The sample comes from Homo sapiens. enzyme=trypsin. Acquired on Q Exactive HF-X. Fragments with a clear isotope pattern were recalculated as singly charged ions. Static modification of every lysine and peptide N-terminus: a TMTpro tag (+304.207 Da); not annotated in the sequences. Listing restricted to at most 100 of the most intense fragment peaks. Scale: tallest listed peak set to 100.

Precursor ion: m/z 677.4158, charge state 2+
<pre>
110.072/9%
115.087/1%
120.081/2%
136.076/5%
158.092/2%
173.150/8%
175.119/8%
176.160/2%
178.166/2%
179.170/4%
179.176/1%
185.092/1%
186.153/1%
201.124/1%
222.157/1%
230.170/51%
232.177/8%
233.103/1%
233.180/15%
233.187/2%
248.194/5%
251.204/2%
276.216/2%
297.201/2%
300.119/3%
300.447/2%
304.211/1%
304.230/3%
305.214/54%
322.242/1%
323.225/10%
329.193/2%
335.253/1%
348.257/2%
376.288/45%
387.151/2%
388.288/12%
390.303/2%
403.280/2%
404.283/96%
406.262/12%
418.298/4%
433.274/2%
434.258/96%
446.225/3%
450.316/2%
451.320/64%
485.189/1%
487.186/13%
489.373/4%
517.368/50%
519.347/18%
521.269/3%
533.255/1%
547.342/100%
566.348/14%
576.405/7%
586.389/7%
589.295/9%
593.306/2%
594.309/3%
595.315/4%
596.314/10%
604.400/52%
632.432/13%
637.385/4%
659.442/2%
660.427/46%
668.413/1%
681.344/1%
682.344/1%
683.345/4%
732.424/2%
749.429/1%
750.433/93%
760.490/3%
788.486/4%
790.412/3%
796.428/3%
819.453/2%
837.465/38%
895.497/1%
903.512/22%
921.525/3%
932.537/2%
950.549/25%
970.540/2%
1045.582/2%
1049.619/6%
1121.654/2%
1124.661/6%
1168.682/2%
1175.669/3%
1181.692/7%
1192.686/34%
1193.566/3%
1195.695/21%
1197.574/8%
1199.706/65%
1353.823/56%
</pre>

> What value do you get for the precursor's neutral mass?
Mass (neutral) 1352.817 Da, computed as (m/z − 1.00728) × 2.

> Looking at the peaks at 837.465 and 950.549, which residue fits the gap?
Subtraction gives 113.084, which matches the residue mass of leucine or isoleucine (L/I) (113.084).

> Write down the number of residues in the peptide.
A total of 7 residues.

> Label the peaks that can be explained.
451.320 -> y1, 566.348 -> y2, 637.385 -> y3, 750.433 -> y4, 837.465 -> y5, 950.549 -> y6, 404.283 -> b1, 517.368 -> b2, 604.400 -> b3, 788.486 -> b5, 903.512 -> b6, 732.424 -> y4-H2O, 819.453 -> y5-H2O, 932.537 -> y6-H2O, 586.389 -> b3-H2O, 376.288 -> a1, 489.373 -> a2, 576.405 -> a3, 760.490 -> a5, 668.413 -> prec-H2O 2+, 1353.823 -> prec, 300.119 -> int P(ox)AD, 387.151 -> int SP(ox)AD, 305.214 -> cleaved tag

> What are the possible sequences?
VLSP(ox)ADK
Match confidence: 90%

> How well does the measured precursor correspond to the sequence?
Compared with the calculated m/z (677.4153), the error amounts to +0.7 ppm.

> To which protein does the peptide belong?
Hemoglobin subunit alpha (HBA1, P69905), residues 2 to 8.

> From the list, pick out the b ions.
b1, b2, b3, b5 and b6.